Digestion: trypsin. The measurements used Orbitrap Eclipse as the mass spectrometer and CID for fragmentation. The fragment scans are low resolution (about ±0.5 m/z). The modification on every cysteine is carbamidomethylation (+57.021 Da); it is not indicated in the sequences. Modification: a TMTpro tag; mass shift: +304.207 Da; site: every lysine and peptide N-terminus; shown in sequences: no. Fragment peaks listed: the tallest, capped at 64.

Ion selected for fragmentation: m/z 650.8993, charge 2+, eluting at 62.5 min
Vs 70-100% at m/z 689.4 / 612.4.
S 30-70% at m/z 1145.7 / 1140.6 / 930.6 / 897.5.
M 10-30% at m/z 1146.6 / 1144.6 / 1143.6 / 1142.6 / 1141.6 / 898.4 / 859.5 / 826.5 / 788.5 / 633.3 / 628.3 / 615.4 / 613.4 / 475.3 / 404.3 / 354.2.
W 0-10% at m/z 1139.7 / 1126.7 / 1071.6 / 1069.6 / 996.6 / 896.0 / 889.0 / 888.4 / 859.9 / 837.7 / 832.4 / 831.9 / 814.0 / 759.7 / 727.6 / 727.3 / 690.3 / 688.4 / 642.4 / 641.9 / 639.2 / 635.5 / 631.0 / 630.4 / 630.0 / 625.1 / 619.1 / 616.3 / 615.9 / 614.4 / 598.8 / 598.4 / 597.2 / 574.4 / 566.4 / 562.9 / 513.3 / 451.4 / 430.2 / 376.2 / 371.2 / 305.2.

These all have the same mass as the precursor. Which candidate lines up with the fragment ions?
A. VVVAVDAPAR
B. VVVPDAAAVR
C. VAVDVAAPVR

The answer is C. Matched fragment ions of the b and y series: 4 for A, 3 for B and 14 for C.

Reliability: confident
Peak annotations: 354.2 [y3-NH3+] | 371.2 [y3+] | 376.2 [a1+] | 404.3 [b1+] | 475.3 [b2+] | 513.3 [y5+] | 574.4 [b3+] | 612.4 [y6+] | 613.4 [y6+ M+1] | 641.9 [parent-H2O++] | 689.4 [b4+] | 690.3 [b4+ M+1] | 727.3 [y7+] | 788.5 [b5+] | 826.5 [y8+] | 859.5 [b6+] | 897.5 [y9+] | 898.4 [y9+ M+1] | 930.6 [b7+] | 1126.7 [b9+]